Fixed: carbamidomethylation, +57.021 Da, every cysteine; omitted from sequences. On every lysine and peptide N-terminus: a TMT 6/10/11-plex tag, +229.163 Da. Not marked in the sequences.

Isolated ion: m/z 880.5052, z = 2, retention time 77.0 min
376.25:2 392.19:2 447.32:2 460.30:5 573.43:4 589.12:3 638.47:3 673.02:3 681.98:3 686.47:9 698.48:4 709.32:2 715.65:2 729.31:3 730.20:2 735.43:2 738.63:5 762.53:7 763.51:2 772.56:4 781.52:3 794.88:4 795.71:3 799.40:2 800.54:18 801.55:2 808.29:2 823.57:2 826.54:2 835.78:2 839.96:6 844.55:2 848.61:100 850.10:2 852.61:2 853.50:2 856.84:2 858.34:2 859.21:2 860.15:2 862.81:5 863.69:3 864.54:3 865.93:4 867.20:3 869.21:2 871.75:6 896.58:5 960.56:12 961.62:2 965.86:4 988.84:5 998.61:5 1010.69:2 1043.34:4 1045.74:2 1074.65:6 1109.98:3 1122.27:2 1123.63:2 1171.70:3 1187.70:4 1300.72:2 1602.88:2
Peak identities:
376.25,y1 +K
447.32,y2 +A
762.53,y5 +PAM[+15.9949]
960.56,y7 +PT
1074.65,y8 +N
1187.70,y9 +L
1300.72,y10 +I
460.30,b2 +TE
573.43,b3 +I
686.47,b4 +L
800.54,b5 +N
998.61,b7 +PT
772.56,a5
763.51,y5 M+1
801.55,b5 M+1
961.62,y7 M+1
Sequence: TEILNPTPAM[+15.9949]AK
How sure: very strong, 99%
Mods: oxidation on M10 | Mass error: +0.2 ppm | Intensity explained: 27% | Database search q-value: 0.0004 | Source protein: NEDD4-binding protein 2 (N4BP2, Q86UW6) | Protein's organism: Homo sapiens | Stretches of unproven order: T1-E2, P6-T7, P8-M10

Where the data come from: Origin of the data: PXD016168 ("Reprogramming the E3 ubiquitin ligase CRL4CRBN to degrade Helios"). organism=Homo sapiens. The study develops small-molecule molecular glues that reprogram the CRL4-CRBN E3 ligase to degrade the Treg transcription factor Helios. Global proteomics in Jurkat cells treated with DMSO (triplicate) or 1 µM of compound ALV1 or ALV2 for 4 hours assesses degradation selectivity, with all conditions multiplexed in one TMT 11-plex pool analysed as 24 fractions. Protease used: trypsin. Mass spectrometer: Orbitrap Fusion Lumos. Fragmentation method: CID. MS2 resolution: low (0.5 m/z tolerance).